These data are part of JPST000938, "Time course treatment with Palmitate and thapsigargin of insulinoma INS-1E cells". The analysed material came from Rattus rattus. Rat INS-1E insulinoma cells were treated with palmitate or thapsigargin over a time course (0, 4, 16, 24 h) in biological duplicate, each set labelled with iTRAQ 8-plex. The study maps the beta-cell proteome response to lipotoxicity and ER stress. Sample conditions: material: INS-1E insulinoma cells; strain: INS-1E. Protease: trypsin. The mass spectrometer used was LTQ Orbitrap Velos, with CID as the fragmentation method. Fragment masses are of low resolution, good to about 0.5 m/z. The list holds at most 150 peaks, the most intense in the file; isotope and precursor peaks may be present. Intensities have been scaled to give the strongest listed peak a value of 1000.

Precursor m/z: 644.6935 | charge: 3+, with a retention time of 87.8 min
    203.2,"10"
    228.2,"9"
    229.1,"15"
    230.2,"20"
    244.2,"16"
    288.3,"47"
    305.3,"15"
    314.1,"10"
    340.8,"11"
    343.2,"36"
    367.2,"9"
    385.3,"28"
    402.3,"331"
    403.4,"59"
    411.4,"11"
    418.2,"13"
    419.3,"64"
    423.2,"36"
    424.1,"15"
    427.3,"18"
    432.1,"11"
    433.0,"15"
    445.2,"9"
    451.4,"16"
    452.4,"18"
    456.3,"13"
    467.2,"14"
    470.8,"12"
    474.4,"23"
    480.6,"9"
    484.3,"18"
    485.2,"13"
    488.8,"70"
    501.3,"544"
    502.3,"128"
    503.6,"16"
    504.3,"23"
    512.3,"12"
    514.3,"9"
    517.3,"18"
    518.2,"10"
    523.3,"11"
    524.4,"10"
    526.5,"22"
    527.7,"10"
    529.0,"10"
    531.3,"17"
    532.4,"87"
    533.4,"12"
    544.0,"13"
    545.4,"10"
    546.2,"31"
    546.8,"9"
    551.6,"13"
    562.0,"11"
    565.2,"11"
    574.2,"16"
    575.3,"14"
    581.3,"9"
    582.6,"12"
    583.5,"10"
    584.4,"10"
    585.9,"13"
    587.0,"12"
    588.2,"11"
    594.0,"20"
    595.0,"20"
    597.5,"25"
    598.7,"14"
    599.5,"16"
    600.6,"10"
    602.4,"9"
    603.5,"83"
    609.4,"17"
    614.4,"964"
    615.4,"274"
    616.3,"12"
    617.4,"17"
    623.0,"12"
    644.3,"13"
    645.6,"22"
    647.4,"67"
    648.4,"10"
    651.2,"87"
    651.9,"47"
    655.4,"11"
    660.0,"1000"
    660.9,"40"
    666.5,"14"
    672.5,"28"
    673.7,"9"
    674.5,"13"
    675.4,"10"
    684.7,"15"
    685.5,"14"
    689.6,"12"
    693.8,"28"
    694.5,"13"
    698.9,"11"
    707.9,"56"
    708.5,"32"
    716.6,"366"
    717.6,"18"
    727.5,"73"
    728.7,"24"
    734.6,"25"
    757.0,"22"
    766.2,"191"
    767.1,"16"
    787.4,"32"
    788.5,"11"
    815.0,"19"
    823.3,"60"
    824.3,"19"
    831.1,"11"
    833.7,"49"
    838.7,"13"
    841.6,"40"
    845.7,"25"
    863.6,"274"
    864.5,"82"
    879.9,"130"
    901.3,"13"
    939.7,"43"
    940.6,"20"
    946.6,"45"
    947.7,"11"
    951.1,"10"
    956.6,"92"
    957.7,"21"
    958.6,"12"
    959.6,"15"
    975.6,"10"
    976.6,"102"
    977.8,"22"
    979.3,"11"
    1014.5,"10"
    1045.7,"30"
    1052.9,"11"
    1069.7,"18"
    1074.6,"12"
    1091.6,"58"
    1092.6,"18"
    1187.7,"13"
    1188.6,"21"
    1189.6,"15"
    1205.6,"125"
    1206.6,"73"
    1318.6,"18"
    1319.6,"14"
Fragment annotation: 288.3 y2 +LR, 402.3 y3 +N, 501.3 y4 +V, 614.4 y5 +L, 727.5 y6 +I, 841.6 y7 +N, 956.6 y8 +D, 419.3 b1 +[iTRAQ8plex]-N, 532.4 b2 +L, 647.4 b3 +N[Deamidated], 734.6 b4 +S, 863.6 b5 +E, 976.6 b6 +I, 1091.6 b7 +D, 1205.6 b8 +N, 603.5 b8^2, 660.0 b9^2 +I, 716.6 b10^2 +L, 766.2 b11^2 +V, 879.9 b13^2 +NL, 385.3 y3-NH3, 597.5 y5-NH3, 1188.6 b8-NH3, 651.2 b9-H2O^2, 504.3 a2, 403.4 y3 M+1, 502.3 y4 M+1, 533.4 b2 M+1, 615.4 y5 M+1, 648.4 b3 M+1, 728.7 y6 M+1, 864.5 b5 M+1, 957.7 y8 M+1, 1092.6 b7 M+1, 1189.6 b8-NH3 M+1, 1206.6 b8 M+1
What it could be:
* [iTRAQ8plex]-NLN[Deamidated]SEIDNILVNLR - 95%
PTMs: an iTRAQ 8-plex tag on the N-terminus and deamidation on N3 | Chemical formula: C76[13C]7H142N23[15N]O28 | Monoisotopic mass: 1931.0631 Da | Explained intensity: 74% | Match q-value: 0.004